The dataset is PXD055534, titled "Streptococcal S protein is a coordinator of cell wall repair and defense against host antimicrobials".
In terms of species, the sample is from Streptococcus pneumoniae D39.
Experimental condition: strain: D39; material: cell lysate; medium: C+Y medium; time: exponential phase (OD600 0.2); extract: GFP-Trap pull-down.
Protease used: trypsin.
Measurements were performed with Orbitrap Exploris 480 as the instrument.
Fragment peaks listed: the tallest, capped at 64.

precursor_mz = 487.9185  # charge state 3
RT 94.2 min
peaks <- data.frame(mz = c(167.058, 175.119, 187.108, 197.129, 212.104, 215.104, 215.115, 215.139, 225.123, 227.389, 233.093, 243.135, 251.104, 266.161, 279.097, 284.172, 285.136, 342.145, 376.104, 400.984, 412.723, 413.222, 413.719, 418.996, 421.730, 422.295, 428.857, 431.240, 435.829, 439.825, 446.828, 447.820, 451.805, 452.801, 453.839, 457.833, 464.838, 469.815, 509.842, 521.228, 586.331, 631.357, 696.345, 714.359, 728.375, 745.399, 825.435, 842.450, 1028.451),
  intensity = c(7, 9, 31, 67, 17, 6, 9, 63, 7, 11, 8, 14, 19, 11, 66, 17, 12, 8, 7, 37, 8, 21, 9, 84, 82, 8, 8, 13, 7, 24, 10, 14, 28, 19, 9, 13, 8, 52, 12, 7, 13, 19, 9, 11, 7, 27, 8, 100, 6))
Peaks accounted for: y7+ (842.450) | y7++ (421.730) | a2+ (215.139) | y6+ (745.399) | y5+ (631.357) | y2+ (284.172) | b2+ (243.135) | y3+ (431.240) | y2-H2O+ (266.161) | int. PNSLFH (696.345) | y7-H2O++ (412.723) | y6-NH3+ (728.375) | b2-H2O+ (225.123) | b4+ (521.228)
Putative peptide: EIYDVPNSLFHK
P(correct): 99%
Calculated mass: 1460.7300 Da
Precursor error: +2.5 ppm
Protein: ABC transporter, ATP-binding protein (SPD_0554, A0A0H2ZNT7)
Location: 124-135
Species: Streptococcus pneumoniae
Residues the ladder does not order: E1-I2, Y3-D4, S8-L9, H11-K12